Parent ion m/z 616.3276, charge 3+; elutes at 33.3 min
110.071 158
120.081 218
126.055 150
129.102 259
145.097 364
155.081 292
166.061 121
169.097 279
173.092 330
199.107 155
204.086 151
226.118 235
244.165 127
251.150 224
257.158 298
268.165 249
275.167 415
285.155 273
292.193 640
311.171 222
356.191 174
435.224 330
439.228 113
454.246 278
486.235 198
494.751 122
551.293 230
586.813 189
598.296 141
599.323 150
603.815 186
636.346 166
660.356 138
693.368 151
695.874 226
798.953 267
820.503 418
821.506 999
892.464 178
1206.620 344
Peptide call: ATAGGVAIGSAVGHTIGHAVT
Est. probability: 90%
Molecular formula: C79H131N25O26 | Precursor error: -4.7 ppm | Share of listed intensity explained: 28% | Bond coverage: 5 of 20 | Protein's organism: Diaphorina citri
Annotation:
- a_2, 145.097
- y_13, 1206.620
- b_2, 173.092
- b_2-H2O, 155.081
- int(AGGV), 285.155
- b_3-H2O, 226.118
- y_15²⁺, 695.874
- y_13²⁺, 603.815
- y_9, 892.464
- imm. H, 110.071
- y_14²⁺, 660.356
- b_6-H2O, 439.228

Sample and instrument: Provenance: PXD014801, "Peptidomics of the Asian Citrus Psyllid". The material is from Diaphorina citri. The study develops methods to extract endogenous peptides from the Asian citrus psyllid, the insect vector of the bacteria causing Huanglongbing, and describes its native peptidome with a focus on candidate neuropeptides. Phenol, chloroform/methanol and TCA/acetone extraction methods were compared. The samples were not digested with a protease. The data come from Orbitrap Fusion Lumos.